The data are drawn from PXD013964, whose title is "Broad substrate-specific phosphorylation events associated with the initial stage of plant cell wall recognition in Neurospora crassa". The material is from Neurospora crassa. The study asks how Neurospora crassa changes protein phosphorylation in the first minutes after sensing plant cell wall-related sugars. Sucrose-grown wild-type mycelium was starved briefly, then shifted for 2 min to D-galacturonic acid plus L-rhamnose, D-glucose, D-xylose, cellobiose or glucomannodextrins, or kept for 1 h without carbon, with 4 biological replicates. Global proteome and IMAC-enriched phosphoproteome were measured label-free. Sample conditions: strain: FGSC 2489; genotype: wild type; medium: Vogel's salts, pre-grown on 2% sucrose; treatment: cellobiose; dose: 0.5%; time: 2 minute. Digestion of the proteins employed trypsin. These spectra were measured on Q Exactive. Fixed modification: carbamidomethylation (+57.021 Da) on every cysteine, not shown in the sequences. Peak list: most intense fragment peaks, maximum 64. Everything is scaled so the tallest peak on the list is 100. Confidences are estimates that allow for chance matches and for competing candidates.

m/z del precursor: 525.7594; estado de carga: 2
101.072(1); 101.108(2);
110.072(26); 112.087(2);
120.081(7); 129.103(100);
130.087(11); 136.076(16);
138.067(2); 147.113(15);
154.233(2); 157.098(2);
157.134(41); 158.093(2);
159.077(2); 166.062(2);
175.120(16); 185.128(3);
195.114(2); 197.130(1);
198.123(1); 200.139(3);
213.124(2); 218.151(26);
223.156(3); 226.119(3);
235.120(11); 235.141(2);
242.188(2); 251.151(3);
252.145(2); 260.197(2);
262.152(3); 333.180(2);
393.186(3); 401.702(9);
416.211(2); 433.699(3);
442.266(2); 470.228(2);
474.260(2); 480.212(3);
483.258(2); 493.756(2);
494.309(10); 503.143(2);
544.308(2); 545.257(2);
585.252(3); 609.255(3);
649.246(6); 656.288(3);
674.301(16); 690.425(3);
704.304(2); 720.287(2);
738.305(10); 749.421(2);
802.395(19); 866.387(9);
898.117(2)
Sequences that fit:
1. AIKEEM(+15.99)DAK - almost certain, 99%
Chemical formula: C43H75N11O17S
Theoretical neutral mass: 1049.5063 Da
Intensity explained: 64%
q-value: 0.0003
Protein match: Ribosomal protein L19 (NCU05804, Q7S5N9)
Protein positions: 154-162
Order not fixed by the main ion series: A1-I2
Peak identities: immonium K 101.108; y1-H2O 129.103; y1-NH3 130.087; y1 147.113; a2 157.134; b2 185.128; y2-H2O 200.139; b4-NH3^2 213.124; y2 218.151; y3 333.180; y7-CH4SO^2 401.702; y4-CH4SO 416.211; y7^2 433.699; b4 442.266; y4 480.212; y5-CH4SO 545.257; y5 609.255; y6-CH4SO 674.301; y6-H2O 720.287; y6 738.305; y7-CH4SO 802.395; y7 866.387